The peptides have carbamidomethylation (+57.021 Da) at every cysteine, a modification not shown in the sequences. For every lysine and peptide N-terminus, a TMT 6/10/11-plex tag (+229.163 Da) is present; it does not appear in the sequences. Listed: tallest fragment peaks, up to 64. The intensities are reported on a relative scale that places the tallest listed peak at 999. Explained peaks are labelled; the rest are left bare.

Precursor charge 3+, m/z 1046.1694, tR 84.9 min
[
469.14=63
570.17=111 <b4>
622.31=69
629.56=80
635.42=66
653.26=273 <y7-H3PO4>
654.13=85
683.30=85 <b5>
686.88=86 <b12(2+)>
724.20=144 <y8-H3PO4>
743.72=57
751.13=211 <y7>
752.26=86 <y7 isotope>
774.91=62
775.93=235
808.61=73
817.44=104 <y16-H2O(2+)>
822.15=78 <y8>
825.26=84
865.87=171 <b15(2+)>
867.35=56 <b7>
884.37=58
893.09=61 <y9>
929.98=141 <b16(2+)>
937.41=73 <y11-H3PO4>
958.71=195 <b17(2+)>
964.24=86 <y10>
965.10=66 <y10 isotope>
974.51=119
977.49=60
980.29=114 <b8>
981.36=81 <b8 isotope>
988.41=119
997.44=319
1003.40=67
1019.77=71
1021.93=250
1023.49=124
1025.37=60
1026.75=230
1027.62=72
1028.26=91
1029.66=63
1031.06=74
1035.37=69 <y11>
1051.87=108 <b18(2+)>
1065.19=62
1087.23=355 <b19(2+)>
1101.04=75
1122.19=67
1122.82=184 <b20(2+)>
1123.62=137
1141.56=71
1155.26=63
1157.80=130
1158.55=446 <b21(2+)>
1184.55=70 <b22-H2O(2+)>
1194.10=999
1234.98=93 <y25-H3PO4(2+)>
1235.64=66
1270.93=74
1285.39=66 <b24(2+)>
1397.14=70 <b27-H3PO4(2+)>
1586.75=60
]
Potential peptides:
  AGPDLPSLPSHALEDEGWAAAAPSPGS[+79.9663]AR: low, 55%
  AGPDLPSLPSHALEDEGWAAAAPS[+79.9663]PGSAR: low, 45%
Positional isomers that this scan does not fully resolve.

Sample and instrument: The sample derives from Homo sapiens. Sample details: strain: HEK293T; material: cells; extract: phosphopeptide enrichment (Fe-NTA); fraction: 6. Digestion was done with trypsin. Spectra from Orbitrap Fusion Lumos, fragmentation method CID. Fragments were measured at unit resolution, so match them within 0.5 m/z.